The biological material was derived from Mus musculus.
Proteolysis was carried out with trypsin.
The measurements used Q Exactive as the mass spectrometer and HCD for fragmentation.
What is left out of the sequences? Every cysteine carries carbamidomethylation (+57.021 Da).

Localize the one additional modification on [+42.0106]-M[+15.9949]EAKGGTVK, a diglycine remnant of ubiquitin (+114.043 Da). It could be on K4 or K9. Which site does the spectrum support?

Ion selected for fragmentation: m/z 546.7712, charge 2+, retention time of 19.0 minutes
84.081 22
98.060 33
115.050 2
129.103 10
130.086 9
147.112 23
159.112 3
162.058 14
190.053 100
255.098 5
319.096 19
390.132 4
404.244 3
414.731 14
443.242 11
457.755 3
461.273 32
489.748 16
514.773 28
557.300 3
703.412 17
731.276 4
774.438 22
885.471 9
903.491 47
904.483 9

When tested against y1+ at 147.112 and y4+ at 404.244, the placement at K4 holds and the placement at K9 does not. The modification is placed on K4, which gives [+42.0106]-M[+15.9949]EAK[+114.0429]GGTVK.

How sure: 99%
Peak annotations: 147.112 is y1+ +K, 404.244 is y4+ +GTV, 461.273 is y5+ +G, 703.412 is y6+ +K[+114.0429], 774.438 is y7+ +A, 903.491 is y8+ +E, 190.053 is b1+ +[+42.0106]-M[+15.9949], 319.096 is b2+ +E, 390.132 is b3+ +A, 129.103 is y1-H2O+, 130.086 is y1-NH3+, 885.471 is y8-H2O+, 443.242 is y8-H2O++, 255.098 is b2-CH4SO+, 162.058 is a1+, 514.773 is prec-CH4SO++, 115.050 is int GG, 84.081 is Imm-K-NH3